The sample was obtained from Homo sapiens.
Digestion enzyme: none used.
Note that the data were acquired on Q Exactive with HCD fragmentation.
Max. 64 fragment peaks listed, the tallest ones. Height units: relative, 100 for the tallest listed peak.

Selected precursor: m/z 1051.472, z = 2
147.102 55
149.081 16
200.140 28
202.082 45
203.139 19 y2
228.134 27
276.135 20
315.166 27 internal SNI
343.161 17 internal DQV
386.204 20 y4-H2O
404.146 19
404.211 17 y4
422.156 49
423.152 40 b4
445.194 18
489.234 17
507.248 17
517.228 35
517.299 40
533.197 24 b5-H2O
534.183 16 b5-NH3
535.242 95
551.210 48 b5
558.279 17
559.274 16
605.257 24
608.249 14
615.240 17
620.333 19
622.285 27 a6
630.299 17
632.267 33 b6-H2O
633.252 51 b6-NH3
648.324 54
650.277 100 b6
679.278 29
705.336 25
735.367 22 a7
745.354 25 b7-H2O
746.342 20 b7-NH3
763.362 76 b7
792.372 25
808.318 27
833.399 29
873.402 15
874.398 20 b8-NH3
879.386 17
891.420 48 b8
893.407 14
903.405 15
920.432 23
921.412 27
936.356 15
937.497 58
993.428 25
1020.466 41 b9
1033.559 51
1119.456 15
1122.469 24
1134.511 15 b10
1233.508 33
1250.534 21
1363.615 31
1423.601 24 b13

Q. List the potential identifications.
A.
* SGYDQVLQENSSDFQSNIA	confident

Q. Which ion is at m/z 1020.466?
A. The peak at m/z 1020.466 comes from b9, that is, the first 9 residues (SGYDQVLQE), charge 1+.